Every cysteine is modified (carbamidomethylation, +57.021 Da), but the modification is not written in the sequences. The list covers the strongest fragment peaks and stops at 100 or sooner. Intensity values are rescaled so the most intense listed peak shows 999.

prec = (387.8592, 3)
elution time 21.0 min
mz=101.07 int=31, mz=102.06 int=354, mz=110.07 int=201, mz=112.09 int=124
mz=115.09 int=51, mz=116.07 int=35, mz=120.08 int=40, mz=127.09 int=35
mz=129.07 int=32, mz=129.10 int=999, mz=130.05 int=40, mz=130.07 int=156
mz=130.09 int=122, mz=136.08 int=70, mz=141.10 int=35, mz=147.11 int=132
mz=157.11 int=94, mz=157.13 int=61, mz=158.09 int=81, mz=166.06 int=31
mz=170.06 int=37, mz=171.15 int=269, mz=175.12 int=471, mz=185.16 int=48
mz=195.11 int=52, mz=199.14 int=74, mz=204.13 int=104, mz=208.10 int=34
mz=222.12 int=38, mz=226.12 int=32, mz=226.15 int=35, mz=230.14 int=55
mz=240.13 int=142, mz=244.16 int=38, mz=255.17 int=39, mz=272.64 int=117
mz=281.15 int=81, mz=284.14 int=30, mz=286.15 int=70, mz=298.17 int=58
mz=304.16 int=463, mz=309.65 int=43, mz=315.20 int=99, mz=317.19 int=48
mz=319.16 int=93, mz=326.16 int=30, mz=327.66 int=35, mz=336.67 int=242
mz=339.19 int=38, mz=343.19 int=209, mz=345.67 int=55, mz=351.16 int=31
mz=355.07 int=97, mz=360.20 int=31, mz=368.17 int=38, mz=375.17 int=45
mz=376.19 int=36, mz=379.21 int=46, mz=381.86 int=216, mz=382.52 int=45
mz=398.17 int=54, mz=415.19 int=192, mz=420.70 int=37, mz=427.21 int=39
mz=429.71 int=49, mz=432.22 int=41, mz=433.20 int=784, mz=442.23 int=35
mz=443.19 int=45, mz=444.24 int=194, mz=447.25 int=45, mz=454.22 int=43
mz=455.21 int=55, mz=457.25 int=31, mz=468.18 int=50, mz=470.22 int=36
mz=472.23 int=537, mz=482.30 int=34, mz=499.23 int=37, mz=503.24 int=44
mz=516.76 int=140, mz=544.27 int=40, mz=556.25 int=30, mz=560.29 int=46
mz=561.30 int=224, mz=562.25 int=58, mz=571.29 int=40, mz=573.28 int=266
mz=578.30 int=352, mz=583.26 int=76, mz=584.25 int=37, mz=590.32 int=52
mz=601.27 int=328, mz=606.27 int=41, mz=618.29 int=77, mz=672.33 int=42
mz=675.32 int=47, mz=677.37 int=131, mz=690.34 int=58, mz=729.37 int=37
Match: RWEEKEER, very strong
Formula: C49H76N16O17
Species: Mus musculus
Measured neutral mass: 1160.556 Da
Residues the ladder does not order: none
Ions assigned:
102.06	E immonium
112.09	R-NH3 immonium
157.11	y1-H2O
158.09	y1-NH3
175.12	y1
208.10	y3-H2O++
272.64	y4-NH3++
281.15	y4++
286.15	y2-H2O
304.16	y2
326.16	b2-NH3
336.67	y5-H2O++
343.19	b2
345.67	y5++
381.86	p-H2O+++
415.19	y3-H2O
420.70	b6-H2O++
429.71	b6++
433.20	y3
444.24	a3
454.22	b3-H2O
455.21	b3-NH3
472.23	b3
503.24	y7++
544.27	y4-NH3
561.30	y4
573.28	a4
584.25	b4-NH3
601.27	b4
672.33	y5-H2O
690.34	y5
729.37	b5

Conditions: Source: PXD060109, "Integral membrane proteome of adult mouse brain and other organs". Taxon: Mus musculus. Experimental condition: genotype: wild type; material: heart; extract: integral membrane fraction (carbonate-extracted); time: adult. Peptides were generated by digestion with trypsin.